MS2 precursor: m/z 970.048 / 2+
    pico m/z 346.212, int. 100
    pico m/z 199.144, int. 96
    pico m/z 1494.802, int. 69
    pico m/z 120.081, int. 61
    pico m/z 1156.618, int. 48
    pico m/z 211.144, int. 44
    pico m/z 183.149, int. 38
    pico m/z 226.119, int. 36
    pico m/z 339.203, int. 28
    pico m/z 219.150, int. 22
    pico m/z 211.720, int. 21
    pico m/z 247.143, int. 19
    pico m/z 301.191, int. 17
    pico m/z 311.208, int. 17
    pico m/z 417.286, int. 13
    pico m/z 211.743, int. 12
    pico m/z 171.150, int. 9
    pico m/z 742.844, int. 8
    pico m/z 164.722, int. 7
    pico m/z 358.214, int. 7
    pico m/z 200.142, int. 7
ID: VVFVPGALPGEEVVVQATK
Est. probability: 60%
Identified fragments: 120.081 (F immonium), 171.150 (a2), 183.149 (int. LP-CO), 199.144 (b2), 211.144 (int. LP), 219.150 (int. VF-CO), 226.119 (int. PGA), 247.143 (int. VF), 301.191 (y3-H2O), 339.203 (int. PGAL), 346.212 (b3), 1156.618 (y11), 1494.802 (y15)

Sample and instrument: The analysed material came from Bacillus subtilis subsp. subtilis str. 168. Recorded for this sample: strain: 168. Proteolysis was carried out with trypsin. Note that the instrument was Q Exactive.